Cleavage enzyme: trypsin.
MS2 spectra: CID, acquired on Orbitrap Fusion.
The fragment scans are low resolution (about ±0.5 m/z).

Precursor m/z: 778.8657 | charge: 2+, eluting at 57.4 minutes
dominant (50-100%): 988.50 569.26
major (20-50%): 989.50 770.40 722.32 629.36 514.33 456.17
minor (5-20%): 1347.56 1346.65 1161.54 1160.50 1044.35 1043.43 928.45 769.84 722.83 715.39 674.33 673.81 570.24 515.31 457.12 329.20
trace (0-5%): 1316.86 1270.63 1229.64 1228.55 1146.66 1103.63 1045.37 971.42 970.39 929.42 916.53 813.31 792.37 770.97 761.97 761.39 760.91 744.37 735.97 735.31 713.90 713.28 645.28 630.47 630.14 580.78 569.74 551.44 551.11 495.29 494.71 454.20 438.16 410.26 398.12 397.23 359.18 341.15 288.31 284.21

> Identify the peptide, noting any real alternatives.
LPGEGDPFDDGKGPR, 0.99

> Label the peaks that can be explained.
329.20 y3, 397.23 b4, 454.20 b5, 494.71 y9++, 514.33 y5, 515.31 y5 isotope, 569.26 b6, 580.78 y11++, 629.36 y6, 645.28 y12++, 673.81 y13++, 722.32 y14++, 744.37 y7, 769.84 precursor-H2O++, 813.31 b8, 928.45 b9, 929.42 b9 isotope, 971.42 y9-NH3, 988.50 y9, 989.50 y9 isotope, 1043.43 b10, 1044.35 b10 isotope, 1103.63 y10, 1160.50 y11, 1161.54 y11 isotope, 1228.55 b12, 1346.65 y13, 1347.56 y13 isotope

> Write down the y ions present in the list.
y3, y5, y6, y7, y9, y10, y11, y12, y13 and y14.

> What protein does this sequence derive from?
Uncharacterized protein (AB1Y20_001293, A0AB34KC49), residues 38 to 52.